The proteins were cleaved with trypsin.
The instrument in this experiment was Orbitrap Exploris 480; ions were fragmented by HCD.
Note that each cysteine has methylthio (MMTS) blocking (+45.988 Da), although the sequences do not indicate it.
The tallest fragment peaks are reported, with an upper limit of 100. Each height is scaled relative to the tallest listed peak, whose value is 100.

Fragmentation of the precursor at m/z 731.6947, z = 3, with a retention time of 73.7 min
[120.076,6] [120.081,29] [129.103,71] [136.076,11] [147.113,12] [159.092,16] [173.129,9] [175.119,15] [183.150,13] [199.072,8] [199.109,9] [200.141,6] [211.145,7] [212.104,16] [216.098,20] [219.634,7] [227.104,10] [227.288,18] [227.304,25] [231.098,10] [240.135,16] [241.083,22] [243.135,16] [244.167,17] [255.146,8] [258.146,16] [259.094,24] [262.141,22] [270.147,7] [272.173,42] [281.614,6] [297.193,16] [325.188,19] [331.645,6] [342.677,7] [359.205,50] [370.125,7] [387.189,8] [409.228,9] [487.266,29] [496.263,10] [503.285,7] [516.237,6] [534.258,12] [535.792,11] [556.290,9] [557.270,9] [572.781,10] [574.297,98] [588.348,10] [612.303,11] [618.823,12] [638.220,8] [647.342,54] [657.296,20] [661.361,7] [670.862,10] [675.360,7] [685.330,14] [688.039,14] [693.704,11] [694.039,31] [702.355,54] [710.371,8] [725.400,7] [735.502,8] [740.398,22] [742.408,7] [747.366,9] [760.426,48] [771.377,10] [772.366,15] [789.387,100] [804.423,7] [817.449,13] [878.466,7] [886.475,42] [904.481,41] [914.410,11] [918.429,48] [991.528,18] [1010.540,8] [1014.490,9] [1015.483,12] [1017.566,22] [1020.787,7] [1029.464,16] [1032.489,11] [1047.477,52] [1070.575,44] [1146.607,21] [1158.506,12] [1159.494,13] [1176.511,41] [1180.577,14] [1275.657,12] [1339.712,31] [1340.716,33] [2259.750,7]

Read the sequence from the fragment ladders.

The precursor ion (m/z 731.6947, charge 3+) has a neutral mass of 2192.062 Da.

Reading from the C-terminal end, the y series starts at water plus a proton (19.018):
y1 175.119: +156.101 = R
y2 272.173: +97.054 = P
y3 359.205: +87.032 = S
y4 487.266: +128.061 = Q
y5 574.297: +87.031 = S
y6 702.355: +128.058 = Q
y7 789.387: +87.032 = S
y8 918.429: +129.042 = E
y9 1047.477: +129.048 = E
y10 1176.511: +129.034 = E
MH+ exceeds the last y ion by 1016.56, corresponding to an unresolved gap

Starting from a proton (1.007), the b series reads from the N-terminus:
b2 258.146: +257.139 = perhaps E + K, or R + T (order unknown)
b3 387.189: +129.043 = E
b4 534.258: +147.069 = F
b5 647.342: +113.084 = L/I
b6 760.426: +113.084 = L/I
b7 817.449: +57.023 = G
b8 904.481: +87.032 = S
b9 1017.566: +113.085 = L/I
b10 1146.607: +129.041 = E
b11 1275.657: +129.050 = E

What the steps support is {257.139}EFLLGSLEEESQSQSPR; they leave the rest open. L stands for leucine or isoleucine, which have the same mass.

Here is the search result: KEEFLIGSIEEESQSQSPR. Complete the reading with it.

257.139: KE, 257.138 by calculation
Total: 2192.060 Da calculated, 2192.062 Da from the precursor.

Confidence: 99%
Marked peaks: y7 = 789.387, y5 = 574.297, b5 = 647.342, y6 = 702.355, y9 = 1047.477, y3 = 359.205, b6 = 760.426, y8 = 918.429, y2 = 272.173, b8-H2O = 886.475, b8 = 904.481, y10 = 1176.511, y4 = 487.266, immonium F = 120.081, internal-EE = 259.094, internal-EE-H2O = 241.083, b9 = 1017.566, b10 = 1146.607, internal-SQ = 216.098, b2-H2O = 240.135, y9-H2O = 1029.464, b2 = 258.146, internal-IE = 243.135, y1 = 175.119, y7-NH3 = 772.366, y6-NH3 = 685.330, b7 = 817.449, y10-NH3 = 1159.494, b4 = 534.258, y10-H2O = 1158.506, b11 = 1275.657, y7-H2O = 771.377, internal-EE-CO = 231.098, y5-NH3 = 557.270, b7(2+) = 409.228, y5-H2O = 556.290, y2-NH3 = 255.146, b3 = 387.189, y6-H2O(2+) = 342.677, internal-EFLI = 503.285